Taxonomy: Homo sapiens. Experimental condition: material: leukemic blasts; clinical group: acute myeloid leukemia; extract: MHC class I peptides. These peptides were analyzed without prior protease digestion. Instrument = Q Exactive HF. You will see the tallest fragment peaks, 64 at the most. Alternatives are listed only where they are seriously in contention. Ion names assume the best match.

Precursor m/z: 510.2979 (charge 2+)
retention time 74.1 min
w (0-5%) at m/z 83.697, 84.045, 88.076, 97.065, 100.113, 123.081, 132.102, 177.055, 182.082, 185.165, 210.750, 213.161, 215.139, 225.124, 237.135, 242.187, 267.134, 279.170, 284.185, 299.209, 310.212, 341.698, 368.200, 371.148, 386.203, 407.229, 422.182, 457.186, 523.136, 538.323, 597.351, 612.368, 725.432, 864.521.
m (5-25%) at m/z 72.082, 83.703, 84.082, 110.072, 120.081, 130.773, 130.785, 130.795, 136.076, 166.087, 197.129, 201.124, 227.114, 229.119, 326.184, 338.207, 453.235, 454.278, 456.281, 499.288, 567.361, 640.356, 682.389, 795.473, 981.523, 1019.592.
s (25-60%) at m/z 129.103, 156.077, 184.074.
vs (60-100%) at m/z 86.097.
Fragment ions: 156.077 y1 +H, 227.114 y2 +A, 326.184 y3 +V, 454.278 y4 +K, 567.361 y5 +I, 284.185 y5^2+, 682.389 y6 +D, 341.698 y6^2+, 795.473 y7 +I, 225.124 b2 +(-17.03)-QL, 338.207 b3 +I, 453.235 b4 +D, 864.521 b8, 84.045 a1, 197.129 a2, 310.212 a3, 1019.592 p, 201.124 int(ID-28), 229.119 int(ID), 242.187 int(IK), 299.209 int(KVA), 456.281 int(DIKV), 72.082 imm(V), 84.082 imm(K-17), 86.097 imm(L/I), 110.072 imm(H)
Candidate: (-17.03)-QLIDIKVAH
Conf.: 0.99
Molecular formula: C47H78N12O13; Calculated monoisotopic mass: 1018.5811 Da; Mass error: +0.1 ppm; Share of listed intensity explained: 60%; Cleavages seen: 7 of 8; Precursor neutral mass: 1018.581 Da